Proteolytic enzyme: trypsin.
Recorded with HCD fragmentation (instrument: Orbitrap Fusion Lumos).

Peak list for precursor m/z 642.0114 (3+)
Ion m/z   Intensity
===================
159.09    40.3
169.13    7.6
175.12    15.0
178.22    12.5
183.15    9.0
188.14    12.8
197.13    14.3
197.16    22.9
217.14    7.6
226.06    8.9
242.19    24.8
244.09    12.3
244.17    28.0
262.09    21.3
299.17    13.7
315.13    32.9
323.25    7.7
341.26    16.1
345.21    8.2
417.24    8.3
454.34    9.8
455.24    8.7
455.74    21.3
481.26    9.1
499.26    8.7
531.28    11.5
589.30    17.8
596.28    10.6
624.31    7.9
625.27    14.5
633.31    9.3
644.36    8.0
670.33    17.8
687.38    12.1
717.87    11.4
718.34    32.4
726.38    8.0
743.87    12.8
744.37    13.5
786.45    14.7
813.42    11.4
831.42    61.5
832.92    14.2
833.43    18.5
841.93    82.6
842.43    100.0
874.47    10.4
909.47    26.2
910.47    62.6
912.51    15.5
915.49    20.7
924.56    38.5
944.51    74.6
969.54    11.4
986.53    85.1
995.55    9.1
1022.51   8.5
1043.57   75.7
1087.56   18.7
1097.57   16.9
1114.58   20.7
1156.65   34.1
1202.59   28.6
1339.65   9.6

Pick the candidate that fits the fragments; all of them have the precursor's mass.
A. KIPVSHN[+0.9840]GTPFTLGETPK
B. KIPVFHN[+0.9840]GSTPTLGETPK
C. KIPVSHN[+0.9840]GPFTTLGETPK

Option B.

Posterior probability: 98%
Matched peaks: b2 at 242.19; y2 at 244.17; y3 at 345.21; y5 at 531.28; y6 at 644.36; y13(2+) at 670.33; y14(2+) at 743.87; y14(2+) M+1 at 744.37; y16-H2O(2+) at 832.92; y16-NH3(2+) at 833.43; y16(2+) at 841.93; y16(2+) M+1 at 842.43; y11 at 1087.56; y12 at 1202.59; y13 at 1339.65